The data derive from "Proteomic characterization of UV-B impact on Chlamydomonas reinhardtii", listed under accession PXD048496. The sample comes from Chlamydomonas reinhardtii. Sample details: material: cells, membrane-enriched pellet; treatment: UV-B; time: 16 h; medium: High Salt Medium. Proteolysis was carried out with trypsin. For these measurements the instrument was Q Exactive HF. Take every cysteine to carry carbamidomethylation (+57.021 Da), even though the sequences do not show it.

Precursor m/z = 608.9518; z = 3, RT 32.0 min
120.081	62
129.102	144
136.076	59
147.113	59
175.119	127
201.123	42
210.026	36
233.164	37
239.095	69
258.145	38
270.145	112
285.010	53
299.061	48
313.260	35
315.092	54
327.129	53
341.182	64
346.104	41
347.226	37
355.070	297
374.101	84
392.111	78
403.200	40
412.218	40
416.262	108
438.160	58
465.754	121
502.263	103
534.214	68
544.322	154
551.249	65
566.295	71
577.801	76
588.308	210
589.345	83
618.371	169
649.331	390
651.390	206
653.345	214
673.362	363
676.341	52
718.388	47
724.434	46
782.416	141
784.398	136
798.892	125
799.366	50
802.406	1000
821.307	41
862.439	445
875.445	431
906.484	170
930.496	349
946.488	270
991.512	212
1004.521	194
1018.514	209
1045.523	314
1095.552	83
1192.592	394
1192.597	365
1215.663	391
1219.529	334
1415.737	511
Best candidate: (fo)-M(ox)DTQLFDKEEQLQR
Posterior probability: 0.85
Close rivals: something unlisted (0.15)
Formula: C76H121N21O29S; Precursor error: -1.3 ppm; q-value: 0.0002; Taxon: Chlamydomonas reinhardtii
Interpreted peaks: 120.081 is imm. F, 175.119 is y1, 374.101 is b3-H2O, 392.111 is b3, 416.262 is y3, 465.754 is y7++, 544.322 is y4, 653.345 is y10++, 673.362 is y5, 784.398 is y6-H2O, 802.406 is y6, 930.496 is y7, 1045.523 is y8, 1192.597 is y9, 1415.737 is y11-H2O